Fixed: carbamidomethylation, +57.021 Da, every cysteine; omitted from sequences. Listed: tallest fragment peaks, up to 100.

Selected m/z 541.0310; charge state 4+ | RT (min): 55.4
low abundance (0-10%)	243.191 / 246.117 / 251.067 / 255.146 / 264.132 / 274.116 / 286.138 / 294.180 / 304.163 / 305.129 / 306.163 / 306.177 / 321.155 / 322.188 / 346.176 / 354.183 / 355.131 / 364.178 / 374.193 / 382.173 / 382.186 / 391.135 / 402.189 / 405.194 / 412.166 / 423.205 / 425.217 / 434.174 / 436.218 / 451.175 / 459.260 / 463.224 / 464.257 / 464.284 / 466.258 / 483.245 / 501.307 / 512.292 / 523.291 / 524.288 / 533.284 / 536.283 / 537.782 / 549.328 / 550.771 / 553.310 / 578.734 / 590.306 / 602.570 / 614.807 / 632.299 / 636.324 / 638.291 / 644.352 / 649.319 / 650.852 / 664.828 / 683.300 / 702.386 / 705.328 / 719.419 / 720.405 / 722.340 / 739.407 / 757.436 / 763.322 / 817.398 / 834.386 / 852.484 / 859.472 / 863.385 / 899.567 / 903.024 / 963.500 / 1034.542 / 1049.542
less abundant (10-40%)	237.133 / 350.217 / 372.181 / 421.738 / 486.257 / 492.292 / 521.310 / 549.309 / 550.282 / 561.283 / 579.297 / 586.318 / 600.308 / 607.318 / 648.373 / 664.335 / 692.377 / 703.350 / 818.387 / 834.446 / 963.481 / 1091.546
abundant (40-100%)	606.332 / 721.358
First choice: VHLLNAHGLDEAGIDGGGIFR, very strong, 99%
Modified residues: none | Precursor error: -5.9 ppm | Intensity explained: 37% | Bond coverage: 12 of 20 | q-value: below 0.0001 | From protein: Ubiquitin-protein ligase E3C (UBE3C, Q15386) | Protein positions: 754-774 | Measured neutral mass: 2160.095 Da | Residues the ladder does not order: V1-H2, L4-A6, H7-G8, L9-D10, A12-G13, G18-I19, F20-R21
Fragment matches:
  237.133 b2
  286.138 internal-GLD
  322.188 y2
  350.217 b3
  421.738 b8²⁺
  492.292 y4
  549.309 y5
  600.308 b11²⁺
  606.332 y6
  648.373 b6
  664.335 b13²⁺
  703.350 y7-H2O
  721.358 y7
  834.446 y8
  1091.546 y11

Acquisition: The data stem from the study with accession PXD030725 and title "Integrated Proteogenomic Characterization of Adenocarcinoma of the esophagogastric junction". The analysed material came from Homo sapiens. Experimental condition: material: esophagogastric junction tissue. Proteins were subjected to digestion with trypsin. Instrument | autoflex.